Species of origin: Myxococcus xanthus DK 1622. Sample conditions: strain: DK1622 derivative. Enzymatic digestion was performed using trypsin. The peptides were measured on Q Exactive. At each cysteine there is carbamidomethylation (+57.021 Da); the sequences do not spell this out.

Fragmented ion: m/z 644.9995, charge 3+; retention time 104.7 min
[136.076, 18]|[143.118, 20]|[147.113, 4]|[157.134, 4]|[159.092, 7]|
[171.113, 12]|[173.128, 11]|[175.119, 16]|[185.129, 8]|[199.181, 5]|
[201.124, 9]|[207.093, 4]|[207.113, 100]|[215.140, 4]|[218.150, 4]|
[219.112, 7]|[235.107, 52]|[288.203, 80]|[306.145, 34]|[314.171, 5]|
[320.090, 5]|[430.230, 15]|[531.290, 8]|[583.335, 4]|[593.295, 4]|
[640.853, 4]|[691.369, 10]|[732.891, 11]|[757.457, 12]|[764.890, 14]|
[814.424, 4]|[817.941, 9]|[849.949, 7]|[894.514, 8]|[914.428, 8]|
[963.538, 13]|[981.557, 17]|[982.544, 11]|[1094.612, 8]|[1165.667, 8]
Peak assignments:
mz,ion
175.119,y1 +R
288.203,y2 +L
531.290,y4 +QD
757.457,y6 +LL
894.514,y7 +H
981.557,y8 +S
1094.612,y9 +L
1165.667,y10 +A
583.335,y10++
640.853,y11++ +D
691.369,y12++ +T
764.890,y13++ +M(ox)
814.424,y14++ +V
849.949,y15++ +A
235.107,b2 +SF
306.145,b3 +A
314.171,y5-NH3++
963.538,y8-H2O
732.891,y13-CH4SO++
817.941,y15-CH4SO++
207.113,a2
143.118,AV-CO internal
157.134,AL-CO internal
171.113,AV internal
173.128,LS-CO internal
185.129,AL internal
201.124,LS internal
219.112,FA internal
Best hit: SFAVM(ox)TDALSHLLQDLR
ID confidence: confident
Modified residues: oxidation on M5
Chemical formula: C84H137N23O27S
Theoretical neutral mass: 1931.9775 Da
Mass error: -0.4 ppm
Cleavages seen: 13 of 16
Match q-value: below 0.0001
Source protein: Methyl accepting chemotaxis protein (mcp, Q1D8X3)
Order not shown by the fragments: S1-F2, Q14-D15